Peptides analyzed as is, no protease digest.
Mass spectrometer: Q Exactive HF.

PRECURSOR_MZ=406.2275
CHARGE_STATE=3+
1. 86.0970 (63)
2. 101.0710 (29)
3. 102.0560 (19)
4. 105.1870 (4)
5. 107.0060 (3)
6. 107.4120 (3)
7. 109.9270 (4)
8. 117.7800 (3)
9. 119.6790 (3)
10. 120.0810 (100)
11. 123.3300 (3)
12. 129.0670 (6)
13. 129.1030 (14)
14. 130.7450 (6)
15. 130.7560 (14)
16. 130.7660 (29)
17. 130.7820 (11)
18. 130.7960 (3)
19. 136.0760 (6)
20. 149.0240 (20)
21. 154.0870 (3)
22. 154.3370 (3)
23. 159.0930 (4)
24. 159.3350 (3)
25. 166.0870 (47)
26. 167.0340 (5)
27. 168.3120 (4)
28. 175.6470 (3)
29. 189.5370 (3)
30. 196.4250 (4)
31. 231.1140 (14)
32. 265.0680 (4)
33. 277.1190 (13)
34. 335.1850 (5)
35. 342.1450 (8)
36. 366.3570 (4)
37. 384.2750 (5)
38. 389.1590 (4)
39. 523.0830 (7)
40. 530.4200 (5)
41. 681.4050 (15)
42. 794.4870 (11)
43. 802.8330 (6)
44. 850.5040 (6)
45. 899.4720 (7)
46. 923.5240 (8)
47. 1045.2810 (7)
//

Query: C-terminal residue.
That is phenylalanine (F).

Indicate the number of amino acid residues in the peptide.
10 residues.

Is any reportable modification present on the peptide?
No, none.

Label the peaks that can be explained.
166.0870 [y1 +F] | 384.2750 [b3 +KVR] | 681.4050 [b6 +PAE] | 794.4870 [b7 +L] | 923.5240 [b8 +E] | 277.1190 [y2-NH3] | 86.0970 [imm L/I] | 101.0710 [imm Q] | 102.0560 [imm E] | 120.0810 [imm F]

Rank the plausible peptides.
- KVRPAELEQF - near certain, 99%

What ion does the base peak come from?
m/z 120.0810 is due to imm F, that is, the immonium ion of phenylalanine.

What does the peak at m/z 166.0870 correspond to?
Ion y1 is the peak at m/z 166.0870: the last residue (F), charge 1+.

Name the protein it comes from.
Band 4.1-like protein 2 (EPB41L2, O43491), residues 458 to 467.